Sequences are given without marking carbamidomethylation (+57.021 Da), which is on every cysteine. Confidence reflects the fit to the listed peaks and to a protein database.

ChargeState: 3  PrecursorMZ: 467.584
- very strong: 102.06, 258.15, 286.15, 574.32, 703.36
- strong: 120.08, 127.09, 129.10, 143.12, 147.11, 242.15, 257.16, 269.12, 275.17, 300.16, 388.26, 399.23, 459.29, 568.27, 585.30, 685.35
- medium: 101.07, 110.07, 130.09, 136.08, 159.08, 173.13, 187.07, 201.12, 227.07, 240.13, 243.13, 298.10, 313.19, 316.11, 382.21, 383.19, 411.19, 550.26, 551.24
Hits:
- [+43.0058]-NKLEGLEDALQK (0.99)
Mods: carbamylation on the N-terminus
Calculated mass: 1399.7307 Da
Share of listed intensity explained: 82%
Order taken from the database: N1-K2, E4-G5
Peak labels:
m/z 101.07: Q immonium
m/z 102.06: E immonium
m/z 129.10: y1-H2O
m/z 130.09: y1-NH3
m/z 147.11: y1
m/z 159.08: int EG-CO
m/z 187.07: int EG
m/z 242.15: int LQ
m/z 243.13: int LE
m/z 257.16: y2-H2O
m/z 258.15: y2-NH3
m/z 269.12: b2-NH3
m/z 275.17: y2
m/z 286.15: b2
m/z 298.10: int EDA-H2O
m/z 300.16: int LEG
m/z 313.19: int ALQ
m/z 316.11: int EDA
m/z 382.21: b3-NH3
m/z 388.26: y3
m/z 399.23: b3
m/z 459.29: y4
m/z 568.27: b5-NH3
m/z 574.32: y5
m/z 585.30: b5
m/z 685.35: y6-H2O
m/z 703.36: y6

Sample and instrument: Sample source (organism): Homo sapiens. Sample conditions: material: saliva; clinical group: healthy; fraction: 3. Digestion of the proteins employed trypsin. The fragments were produced by HCD.